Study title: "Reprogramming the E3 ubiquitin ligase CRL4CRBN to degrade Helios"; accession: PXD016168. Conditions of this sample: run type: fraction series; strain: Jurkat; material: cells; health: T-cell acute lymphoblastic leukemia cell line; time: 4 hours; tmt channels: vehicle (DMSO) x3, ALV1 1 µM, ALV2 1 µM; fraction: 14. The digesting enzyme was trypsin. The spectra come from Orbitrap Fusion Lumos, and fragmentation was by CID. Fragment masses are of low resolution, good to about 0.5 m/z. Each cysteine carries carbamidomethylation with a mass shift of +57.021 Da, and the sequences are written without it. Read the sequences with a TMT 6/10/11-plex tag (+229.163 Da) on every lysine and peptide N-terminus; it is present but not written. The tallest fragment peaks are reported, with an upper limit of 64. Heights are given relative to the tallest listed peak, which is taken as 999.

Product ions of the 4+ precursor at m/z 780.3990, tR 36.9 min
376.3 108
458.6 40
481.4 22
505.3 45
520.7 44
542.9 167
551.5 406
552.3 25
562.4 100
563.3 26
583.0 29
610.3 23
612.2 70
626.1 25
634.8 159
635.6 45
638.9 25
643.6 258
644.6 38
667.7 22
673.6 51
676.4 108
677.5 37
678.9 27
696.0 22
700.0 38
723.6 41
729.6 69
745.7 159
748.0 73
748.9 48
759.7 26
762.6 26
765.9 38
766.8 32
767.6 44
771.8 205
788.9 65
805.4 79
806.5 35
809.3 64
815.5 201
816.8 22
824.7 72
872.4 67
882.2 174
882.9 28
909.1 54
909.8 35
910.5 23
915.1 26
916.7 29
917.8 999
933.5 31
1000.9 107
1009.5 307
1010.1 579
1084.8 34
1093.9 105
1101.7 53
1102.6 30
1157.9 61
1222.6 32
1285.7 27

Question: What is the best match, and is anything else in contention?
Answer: TKTDDQENVSADAPSPAQENGEK
Conf.: firm

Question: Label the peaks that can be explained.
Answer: [(376.3, "y1"), (505.3, "y2"), (551.5, "y8^2"), (562.4, "y3"), (563.3, "y3 M+1"), (643.6, "y10^2"), (676.4, "y4"), (677.5, "y4 M+1"), (678.9, "y11^2"), (745.7, "b9^2"), (771.8, "y13^2"), (805.4, "y5"), (806.5, "y5 M+1"), (815.5, "y14^2 or b11-H2O^2"), (824.7, "b11^2"), (882.2, "b12^2"), (917.8, "b13^2"), (933.5, "y6"), (1000.9, "b15-H2O^2 or b15-NH3^2"), (1009.5, "b15^2"), (1093.9, "b17^2"), (1101.7, "y8"), (1102.6, "y8 M+1"), (1285.7, "y10")]

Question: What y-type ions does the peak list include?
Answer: y1, y2, y3, y4, y5, y6, y8, y10, y11 and y13.

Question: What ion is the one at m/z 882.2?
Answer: m/z 882.2 is due to b12^2, that is, the first 12 residues (TKTDDQENVSAD), charge 2+.

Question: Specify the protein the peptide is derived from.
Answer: Nuclear prelamin A recognition factor (NARF, Q9UHQ1), residues 15 to 37.

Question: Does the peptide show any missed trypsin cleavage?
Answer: It contains 1, located after K2.